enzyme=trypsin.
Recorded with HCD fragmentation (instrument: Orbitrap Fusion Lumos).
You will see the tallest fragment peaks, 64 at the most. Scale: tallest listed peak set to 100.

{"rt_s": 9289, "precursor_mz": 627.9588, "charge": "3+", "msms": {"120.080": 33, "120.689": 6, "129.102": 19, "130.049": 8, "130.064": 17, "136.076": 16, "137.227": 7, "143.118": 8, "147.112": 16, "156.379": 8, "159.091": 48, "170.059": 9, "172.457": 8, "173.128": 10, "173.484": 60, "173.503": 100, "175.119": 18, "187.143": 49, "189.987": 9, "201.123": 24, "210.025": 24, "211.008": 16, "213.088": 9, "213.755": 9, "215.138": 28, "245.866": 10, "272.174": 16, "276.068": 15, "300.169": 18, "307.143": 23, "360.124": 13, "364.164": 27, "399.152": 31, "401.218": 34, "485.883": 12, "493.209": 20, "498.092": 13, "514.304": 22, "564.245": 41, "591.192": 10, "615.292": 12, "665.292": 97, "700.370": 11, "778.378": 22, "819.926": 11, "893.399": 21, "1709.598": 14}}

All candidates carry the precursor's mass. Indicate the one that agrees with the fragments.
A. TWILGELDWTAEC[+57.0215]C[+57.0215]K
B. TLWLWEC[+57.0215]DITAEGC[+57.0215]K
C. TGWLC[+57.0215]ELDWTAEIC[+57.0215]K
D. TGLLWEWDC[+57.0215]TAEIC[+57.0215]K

Best fit: B

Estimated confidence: high
Explained peaks: [(129.102, "y1-H2O"), (147.112, "y1"), (159.091, "immonium W"), (187.143, "a2"), (215.138, "b2"), (272.174, "int(LW-CO)"), (300.169, "int(LW)"), (307.143, "y2"), (364.164, "y3"), (401.218, "b3"), (493.209, "y4"), (514.304, "b4"), (564.245, "y5"), (615.292, "int(WLWE)"), (665.292, "y6"), (700.370, "b5"), (778.378, "y7"), (893.399, "y8")]